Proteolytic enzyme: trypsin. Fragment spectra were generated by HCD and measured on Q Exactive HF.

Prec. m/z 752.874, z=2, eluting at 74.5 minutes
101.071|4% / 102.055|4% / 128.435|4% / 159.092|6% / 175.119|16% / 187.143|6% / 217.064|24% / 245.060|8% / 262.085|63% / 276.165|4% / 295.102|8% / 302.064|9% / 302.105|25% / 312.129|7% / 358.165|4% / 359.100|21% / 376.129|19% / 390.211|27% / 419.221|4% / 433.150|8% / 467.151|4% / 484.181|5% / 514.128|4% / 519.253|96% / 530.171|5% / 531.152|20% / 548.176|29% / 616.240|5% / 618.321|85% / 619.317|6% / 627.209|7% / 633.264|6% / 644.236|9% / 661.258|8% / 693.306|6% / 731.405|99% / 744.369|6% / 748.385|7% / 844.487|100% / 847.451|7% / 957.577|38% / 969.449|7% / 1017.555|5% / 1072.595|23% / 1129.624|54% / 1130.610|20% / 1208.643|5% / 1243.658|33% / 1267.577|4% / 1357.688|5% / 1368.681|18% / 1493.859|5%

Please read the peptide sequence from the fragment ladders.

The neutral mass of the precursor (m/z 752.874, 2+) is 1503.733 Da.

The y-ion series, read from the C-terminus, with a start of 19.018 (water plus a proton):
y1 175.119: +156.101 = R
y2 276.165: +101.046 = T
y3 390.211: +114.046 = N
y4 519.253: +129.042 = E
y5 618.321: +99.068 = V
y6 731.405: +113.084 = L/I
y7 844.487: +113.082 = L/I
y8 957.577: +113.090 = L/I
y9 1072.595: +115.018 = D
y10 1129.624: +57.029 = G
y11 1243.658: +114.034 = N
y12 1357.688: +114.030 = N
End of the y ladder to MH+: 147.05 = M(+15.99)

The b-ion series, read from the N-terminus, with a start of 1.007 (one proton):
b2 262.085: +261.078 = possibly C(+57.02) + T, or M(+15.99) + N
b3 376.129: +114.044 = N
b4 433.150: +57.021 = G
b5 548.176: +115.026 = D
b6 661.258: +113.082 = L/I

matched_peptide = M(ox)NNGDILLVENTR; calculated_mass = 1503.735 Da. The ladders do not distinguish L from I.

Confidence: secure, 99%
Marked peaks:
  102.055 imm(E)
  175.119 y1
  245.060 b2-NH3
  262.085 b2
  276.165 y2
  312.129 b3-CH4SO
  359.100 b3-NH3
  376.129 b3
  390.211 y3
  433.150 b4
  484.181 b5-CH4SO
  519.253 y4
  530.171 b5-H2O
  531.152 b5-NH3
  548.176 b5
  618.321 y5
  633.264 a6
  644.236 b6-NH3
  661.258 b6
  731.405 y6
  744.369 precursor-NH3++
  844.487 y7
  957.577 y8
  1072.595 y9
  1129.624 y10
  1243.658 y11
  1357.688 y12